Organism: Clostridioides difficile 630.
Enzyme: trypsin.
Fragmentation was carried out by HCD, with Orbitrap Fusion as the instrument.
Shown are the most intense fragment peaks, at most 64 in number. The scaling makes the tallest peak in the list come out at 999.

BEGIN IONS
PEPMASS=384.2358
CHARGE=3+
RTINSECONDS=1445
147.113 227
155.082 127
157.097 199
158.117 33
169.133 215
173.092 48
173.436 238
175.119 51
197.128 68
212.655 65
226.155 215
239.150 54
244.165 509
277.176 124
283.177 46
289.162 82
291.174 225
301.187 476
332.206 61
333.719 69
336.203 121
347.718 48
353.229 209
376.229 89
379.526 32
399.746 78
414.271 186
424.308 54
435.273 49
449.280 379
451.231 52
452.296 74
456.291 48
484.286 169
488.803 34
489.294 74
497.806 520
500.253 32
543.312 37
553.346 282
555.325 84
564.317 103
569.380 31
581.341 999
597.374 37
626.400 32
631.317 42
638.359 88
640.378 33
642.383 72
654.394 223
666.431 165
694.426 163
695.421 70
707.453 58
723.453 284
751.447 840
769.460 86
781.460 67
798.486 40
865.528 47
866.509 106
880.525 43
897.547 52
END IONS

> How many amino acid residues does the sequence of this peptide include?
The peptide is 11 residues long.

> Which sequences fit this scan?
  GVPVRVEIGPK | near certain

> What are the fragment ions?
- 147.113: y1
- 157.097: b2
- 226.155: a3
- 244.165: y2
- 283.177: y3-H2O
- 301.187: y3
- 332.206: y9(3+)
- 353.229: int PVR
- 399.746: y7(2+)
- 414.271: y4
- 449.280: y8(2+)
- 452.296: int VPVR
- 484.286: int VRVE
- 488.803: y9-H2O(2+)
- 489.294: y9-NH3(2+)
- 497.806: y9(2+)
- 543.312: y5
- 581.341: int PVRVE
- 642.383: y6
- 694.426: int PVRVEI
- 781.460: y7-NH3
- 798.486: y7
- 880.525: y8-NH3
- 897.547: y8